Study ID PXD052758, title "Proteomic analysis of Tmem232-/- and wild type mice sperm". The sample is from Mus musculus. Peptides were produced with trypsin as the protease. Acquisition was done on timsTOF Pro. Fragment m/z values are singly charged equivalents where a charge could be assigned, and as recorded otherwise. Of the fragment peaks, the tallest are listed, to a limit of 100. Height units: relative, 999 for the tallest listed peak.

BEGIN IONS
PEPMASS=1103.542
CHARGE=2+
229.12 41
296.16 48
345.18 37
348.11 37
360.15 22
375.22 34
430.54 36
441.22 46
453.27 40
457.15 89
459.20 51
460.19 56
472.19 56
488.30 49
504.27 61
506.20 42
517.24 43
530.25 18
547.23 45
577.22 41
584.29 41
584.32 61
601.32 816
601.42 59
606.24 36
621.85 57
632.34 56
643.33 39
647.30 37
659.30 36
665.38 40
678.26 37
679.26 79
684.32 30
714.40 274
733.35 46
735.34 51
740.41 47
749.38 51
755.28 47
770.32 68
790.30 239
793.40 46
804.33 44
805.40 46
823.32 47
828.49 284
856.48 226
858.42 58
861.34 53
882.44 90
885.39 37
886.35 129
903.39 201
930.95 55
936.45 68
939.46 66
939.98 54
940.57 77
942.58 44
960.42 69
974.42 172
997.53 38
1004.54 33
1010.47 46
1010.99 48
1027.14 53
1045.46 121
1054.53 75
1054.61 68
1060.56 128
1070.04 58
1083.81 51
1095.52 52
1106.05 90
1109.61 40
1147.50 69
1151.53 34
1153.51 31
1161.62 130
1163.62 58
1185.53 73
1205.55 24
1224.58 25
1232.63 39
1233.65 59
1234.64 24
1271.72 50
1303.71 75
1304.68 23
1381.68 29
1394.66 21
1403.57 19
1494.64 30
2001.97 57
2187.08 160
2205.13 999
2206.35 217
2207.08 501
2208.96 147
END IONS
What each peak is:
* 504.27 = y(4)
* 601.32 = y(5) +P
* 714.40 = y(6) +L
* 856.48 = y(8) +AA
* 1060.56 = y(10) +GF
* 1161.62 = y(11) +T
* 1232.63 = y(12) +A
* 1303.71 = y(13) +A
* 1010.47 = y(19)++
* 790.30 = b(7)
* 903.39 = b(8) +L
* 974.42 = b(9) +A
* 1045.46 = b(10) +A
* 584.29 = y(5)-NH3
* 643.33 = y(13)-H2O++
* 2001.97 = y(19)-H2O
* 885.39 = b(8)-H2O
* 886.35 = b(8)-NH3
* 1185.53 = b(12)-H2O
Sequence: SVEEC[+57.0215]GQLAATGFAALPDELK, probability 0.99
Formula: C95H152N24O34S; Share of listed intensity explained: 33%; Bond coverage: 10 of 20; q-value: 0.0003; Source protein: Perilipin-4 (Plin4, O88492); Protein positions: 1170-1190; Protein's organism: Mus musculus; Neutral mass: 2205.069 Da; Order not fixed by the main ion series: S1-V2, E3-Q7, G12-F13, D18-K21